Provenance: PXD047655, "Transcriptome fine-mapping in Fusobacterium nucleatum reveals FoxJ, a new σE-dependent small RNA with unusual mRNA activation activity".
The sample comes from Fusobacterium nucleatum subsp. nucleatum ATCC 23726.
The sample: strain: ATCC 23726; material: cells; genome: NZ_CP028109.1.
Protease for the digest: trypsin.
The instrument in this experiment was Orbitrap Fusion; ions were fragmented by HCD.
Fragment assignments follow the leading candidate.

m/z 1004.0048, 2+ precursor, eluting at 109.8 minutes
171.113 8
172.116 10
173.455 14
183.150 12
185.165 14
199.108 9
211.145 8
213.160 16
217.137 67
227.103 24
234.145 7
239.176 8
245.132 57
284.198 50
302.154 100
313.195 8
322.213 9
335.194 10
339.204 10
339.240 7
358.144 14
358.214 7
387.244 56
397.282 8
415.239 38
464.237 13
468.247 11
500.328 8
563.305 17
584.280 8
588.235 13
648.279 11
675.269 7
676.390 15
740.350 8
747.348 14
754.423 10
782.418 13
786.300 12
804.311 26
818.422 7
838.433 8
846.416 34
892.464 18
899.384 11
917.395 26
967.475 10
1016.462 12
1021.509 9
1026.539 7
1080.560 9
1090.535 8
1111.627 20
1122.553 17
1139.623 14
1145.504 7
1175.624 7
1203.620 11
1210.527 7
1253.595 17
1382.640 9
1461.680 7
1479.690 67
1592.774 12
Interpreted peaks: 171.11 = int IG | 183.15 = int LP-CO | 185.17 = int IV-CO | 199.11 = int PE-CO | 211.15 = int LP | 213.16 = int IV | 217.14 = a2+ | 227.10 = int PE | 245.13 = b2+ | 284.20 = int IGI | 302.15 = b3+ | 335.19 = y3+ | 358.14 = int PEM | 387.24 = a4+ | 397.28 = int IGIL | 415.24 = b4+ | 464.24 = y4+ | 563.31 = y5+ | 588.24 = int PEMTE | 675.27 = int PEMTES | 676.39 = y6+ | 740.35 = y13++ | 754.42 = b7+ | 892.46 = y8+ | 1021.51 = y9+ | 1122.55 = y10+ | 1253.60 = y11+ | 1382.64 = y12+ | 1461.68 = y13-H2O+ | 1479.69 = y13+ | 1592.77 = y14+
Top candidate: MIGILPEMTESEIVESTK
ID confidence: 0.99
PTMs: none | Elemental formula: C86H147N19O31S2 | Intensity explained: 66% | Bond coverage: 13 of 17 | Taxon: Fusobacterium nucleatum | Precursor neutral mass: 2005.995 Da
Likely co-fragmented peptide: RM(+15.99)GATDVVPFLPIQEMTTEEC(+57.02)NEISK, charge 3, m/z 1004.48; its peaks: 234.15 = y2+ | 648.28 = b6+ | 747.35 = b7+ | 846.42 = b8+ | 1090.54 = b10+ | 1203.62 = b11+ | 1210.53 = y10+